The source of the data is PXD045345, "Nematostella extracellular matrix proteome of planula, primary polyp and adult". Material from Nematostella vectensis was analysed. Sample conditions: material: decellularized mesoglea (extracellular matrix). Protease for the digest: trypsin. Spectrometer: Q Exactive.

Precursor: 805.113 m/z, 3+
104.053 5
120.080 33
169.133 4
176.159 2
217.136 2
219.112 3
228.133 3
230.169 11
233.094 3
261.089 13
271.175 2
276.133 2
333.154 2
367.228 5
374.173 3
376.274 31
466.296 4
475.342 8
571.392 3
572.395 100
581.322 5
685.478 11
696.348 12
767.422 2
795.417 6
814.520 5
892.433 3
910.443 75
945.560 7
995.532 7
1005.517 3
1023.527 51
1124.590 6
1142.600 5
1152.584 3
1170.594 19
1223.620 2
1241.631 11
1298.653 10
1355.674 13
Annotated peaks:
immonium M 104.053
immonium F 120.080
int. FA 219.112
int. GGI 228.133
intact tag 230.169
int. ME-CO 233.094
int. ME 261.089
int. FAG 276.133
int. FAGG 333.154
b(1) 367.228
int. IME 374.173
y(1) 376.274
b(2) 466.296
y(2) 475.342
y(3) 572.395
b(3) 581.322
y(4) 685.478
b(4) 696.348
a(5) 767.422
b(5) 795.417
y(5) 814.520
b(6)-H2O 892.433
b(6) 910.443
y(6) 945.560
a(7) 995.532
b(7)-H2O 1005.517
b(7) 1023.527
a(8) 1142.600
b(8)-H2O 1152.584
b(8) 1170.594
b(9)-H2O 1223.620
b(9) 1241.631
b(10) 1298.653
b(11) 1355.674
What it could be:
1. (tmt)-HVDDVDLFAGGIMEIPVK(tmt) | 0.99
Calculated mass: 2412.3129 Da
Explained intensity: 96%
Cleavages seen: 17 of 17
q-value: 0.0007
Measured neutral mass: 2412.317 Da